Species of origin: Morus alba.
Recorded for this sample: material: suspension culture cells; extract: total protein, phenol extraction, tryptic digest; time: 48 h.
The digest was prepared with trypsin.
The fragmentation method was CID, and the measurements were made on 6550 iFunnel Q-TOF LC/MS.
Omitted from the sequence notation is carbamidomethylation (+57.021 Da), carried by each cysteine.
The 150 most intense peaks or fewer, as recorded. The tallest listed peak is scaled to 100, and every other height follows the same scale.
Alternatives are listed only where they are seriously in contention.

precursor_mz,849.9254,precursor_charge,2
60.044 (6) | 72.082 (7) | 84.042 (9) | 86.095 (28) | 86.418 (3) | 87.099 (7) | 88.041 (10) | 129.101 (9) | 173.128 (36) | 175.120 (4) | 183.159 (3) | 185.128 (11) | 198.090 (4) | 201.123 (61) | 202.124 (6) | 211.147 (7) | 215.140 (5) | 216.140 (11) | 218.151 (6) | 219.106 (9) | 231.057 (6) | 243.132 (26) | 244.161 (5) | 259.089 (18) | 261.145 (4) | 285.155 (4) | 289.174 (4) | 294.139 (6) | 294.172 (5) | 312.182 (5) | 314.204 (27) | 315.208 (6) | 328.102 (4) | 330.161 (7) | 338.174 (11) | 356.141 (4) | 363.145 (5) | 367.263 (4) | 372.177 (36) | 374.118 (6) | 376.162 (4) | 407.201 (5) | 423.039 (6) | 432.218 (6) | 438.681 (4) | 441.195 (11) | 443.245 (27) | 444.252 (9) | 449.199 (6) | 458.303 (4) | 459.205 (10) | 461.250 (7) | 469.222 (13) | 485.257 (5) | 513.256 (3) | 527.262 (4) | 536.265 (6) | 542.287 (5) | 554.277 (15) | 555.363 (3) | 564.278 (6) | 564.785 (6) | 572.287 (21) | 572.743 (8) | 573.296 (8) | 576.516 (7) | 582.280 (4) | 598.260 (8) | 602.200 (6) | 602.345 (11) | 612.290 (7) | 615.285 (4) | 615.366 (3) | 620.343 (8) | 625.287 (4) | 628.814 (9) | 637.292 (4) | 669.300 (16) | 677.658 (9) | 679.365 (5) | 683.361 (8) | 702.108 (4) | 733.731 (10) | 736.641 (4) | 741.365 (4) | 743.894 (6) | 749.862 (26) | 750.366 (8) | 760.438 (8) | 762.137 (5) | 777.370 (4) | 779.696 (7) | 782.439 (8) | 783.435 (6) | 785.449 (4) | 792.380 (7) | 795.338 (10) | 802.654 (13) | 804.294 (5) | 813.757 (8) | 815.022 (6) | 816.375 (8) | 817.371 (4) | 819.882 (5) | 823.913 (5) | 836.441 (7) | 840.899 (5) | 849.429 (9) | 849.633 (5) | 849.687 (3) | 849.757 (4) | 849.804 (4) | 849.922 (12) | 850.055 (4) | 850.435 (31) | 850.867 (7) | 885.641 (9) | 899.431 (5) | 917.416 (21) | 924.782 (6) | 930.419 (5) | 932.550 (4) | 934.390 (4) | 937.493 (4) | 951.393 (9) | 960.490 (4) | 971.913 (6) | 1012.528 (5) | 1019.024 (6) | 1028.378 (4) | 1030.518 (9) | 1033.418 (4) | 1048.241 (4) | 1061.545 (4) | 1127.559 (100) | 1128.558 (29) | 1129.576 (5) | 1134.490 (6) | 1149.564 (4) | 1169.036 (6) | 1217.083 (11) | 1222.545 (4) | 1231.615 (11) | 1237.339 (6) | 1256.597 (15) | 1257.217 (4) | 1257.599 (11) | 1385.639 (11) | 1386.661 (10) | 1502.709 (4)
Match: SILEEPITFAEMYR 99%
Calculated monoisotopic mass: 1697.8335 Da; Error: +1.6 ppm; Matched intensity: 50%; Bonds covered: 11 of 13; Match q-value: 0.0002; Residues the ladder does not order: S1-I2, M12-Y13
Fragment annotation:
* 175.12 = y1
* 469.22 = y3
* 598.26 = y4
* 669.30 = y5
* 816.38 = y6
* 917.42 = y7
* 459.21 = y7²⁺
* 1030.52 = y8
* 1127.56 = y9
* 564.28 = y9²⁺
* 1256.60 = y10
* 628.81 = y10²⁺
* 1385.64 = y11
* 749.86 = y12²⁺
* 201.12 = b2
* 314.20 = b3
* 443.25 = b4
* 572.29 = b5
* 782.44 = b7
* 554.28 = b5-H2O
* 1012.53 = b9-H2O
* 60.04 = a1
* 173.13 = a2
* 849.92 = precursor²⁺
* 215.14 = internal IT
* 243.13 = internal LE
* 259.09 = internal EE
* 372.18 = internal LEE
* 449.20 = internal TFAE
* 485.26 = internal ILEE
* 86.10 = imm(L/I)
* 202.12 = b2 isotope
* 315.21 = b3 isotope
* 444.25 = b4 isotope
* 564.79 = y9²⁺ isotope
* 573.30 = b5 isotope
* 750.37 = y12²⁺ isotope
* 817.37 = y6 isotope
* 1128.56 = y9 isotope
* 1257.60 = y10 isotope